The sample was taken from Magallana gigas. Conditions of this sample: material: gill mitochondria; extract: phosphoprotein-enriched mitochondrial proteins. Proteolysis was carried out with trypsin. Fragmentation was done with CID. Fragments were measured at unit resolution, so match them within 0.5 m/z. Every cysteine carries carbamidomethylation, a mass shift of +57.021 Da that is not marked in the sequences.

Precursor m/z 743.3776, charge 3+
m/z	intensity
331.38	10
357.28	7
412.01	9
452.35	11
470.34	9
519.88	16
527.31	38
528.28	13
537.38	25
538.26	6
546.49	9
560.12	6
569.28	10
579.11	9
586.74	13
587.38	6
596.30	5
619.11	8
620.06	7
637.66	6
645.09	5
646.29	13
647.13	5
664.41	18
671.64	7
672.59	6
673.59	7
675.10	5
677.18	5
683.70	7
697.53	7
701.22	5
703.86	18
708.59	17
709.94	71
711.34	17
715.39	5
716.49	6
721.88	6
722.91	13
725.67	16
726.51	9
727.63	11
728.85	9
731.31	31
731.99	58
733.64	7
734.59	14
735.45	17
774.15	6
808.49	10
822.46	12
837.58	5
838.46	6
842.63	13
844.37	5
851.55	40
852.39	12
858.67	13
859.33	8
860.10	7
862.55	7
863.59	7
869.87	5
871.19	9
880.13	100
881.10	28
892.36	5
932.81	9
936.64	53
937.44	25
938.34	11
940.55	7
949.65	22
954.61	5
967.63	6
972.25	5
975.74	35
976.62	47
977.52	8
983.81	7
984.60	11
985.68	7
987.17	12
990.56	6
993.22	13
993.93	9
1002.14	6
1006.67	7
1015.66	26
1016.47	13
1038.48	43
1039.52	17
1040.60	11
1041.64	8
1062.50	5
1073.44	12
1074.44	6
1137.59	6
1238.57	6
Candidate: TPGTLGSTFQTVTDSAHPVSPK 0.99
Modifications: none | Calculated monoisotopic mass: 2227.1121 Da | Cleavages seen: 16 of 21
Peak assignments: {"664.41": "y6", "735.45": "y7", "822.46": "y8", "937.44": "y9", "1038.48": "y10", "519.88": "y10^2+", "1137.59": "y11", "569.28": "y11^2+", "1238.57": "y12", "880.13": "y17^2+", "936.64": "y18^2+", "987.17": "y19^2+", "1015.66": "y20^2+", "709.94": "y21^3+", "357.28": "b4", "470.34": "b5", "715.39": "b8", "862.55": "b9", "990.56": "b10", "546.49": "b11^2+", "703.86": "b14^2+", "949.65": "b19^2+", "993.22": "b20^2+", "452.35": "b5-H2O", "537.38": "b11-H2O^2+", "527.31": "y5 or b6", "646.29": "b13^2+ or y6-H2O", "842.63": "b17-H2O^2+ or y16-H2O^2+", "851.55": "y16^2+ or b17^2+", "938.34": "y9 iso1", "1039.52": "y10 iso1"}